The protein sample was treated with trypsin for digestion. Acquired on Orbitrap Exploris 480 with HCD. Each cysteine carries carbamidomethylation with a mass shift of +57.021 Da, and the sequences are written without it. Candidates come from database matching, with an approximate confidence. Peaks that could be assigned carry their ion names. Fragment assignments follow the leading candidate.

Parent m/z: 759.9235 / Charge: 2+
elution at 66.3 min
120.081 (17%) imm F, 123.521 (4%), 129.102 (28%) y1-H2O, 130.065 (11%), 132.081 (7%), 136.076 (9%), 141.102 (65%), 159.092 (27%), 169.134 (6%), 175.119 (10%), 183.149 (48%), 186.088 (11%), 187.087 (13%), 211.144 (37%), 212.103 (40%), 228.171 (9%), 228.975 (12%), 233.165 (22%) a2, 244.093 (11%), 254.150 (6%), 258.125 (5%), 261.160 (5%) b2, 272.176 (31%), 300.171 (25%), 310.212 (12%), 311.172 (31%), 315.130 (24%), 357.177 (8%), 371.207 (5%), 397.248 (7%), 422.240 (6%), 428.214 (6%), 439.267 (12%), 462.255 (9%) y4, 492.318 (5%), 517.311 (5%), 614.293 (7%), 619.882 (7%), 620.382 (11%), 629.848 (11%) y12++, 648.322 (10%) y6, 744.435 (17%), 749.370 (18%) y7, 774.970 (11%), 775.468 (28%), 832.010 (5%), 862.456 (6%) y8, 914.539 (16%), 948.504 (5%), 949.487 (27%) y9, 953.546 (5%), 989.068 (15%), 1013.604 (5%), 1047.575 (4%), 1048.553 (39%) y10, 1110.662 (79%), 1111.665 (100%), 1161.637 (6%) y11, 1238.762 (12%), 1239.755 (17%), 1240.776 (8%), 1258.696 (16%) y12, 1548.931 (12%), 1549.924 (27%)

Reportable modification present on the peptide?
Yes, modified as follows: deamidation on N11.

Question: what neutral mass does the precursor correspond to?
The neutral mass is 1517.832 Da, from (m/z − 1.00728) × 2.

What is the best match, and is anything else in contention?
#1 FIPIVSITGEN[Deamidated]VTK - fairly confident, 95%

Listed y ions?
y4, y6, y7, y8, y9, y10, y11 and y12.

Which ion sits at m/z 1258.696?
Ion y12 is the peak at m/z 1258.696: the last 12 residues (PIVSITGENVTK), charge 1+.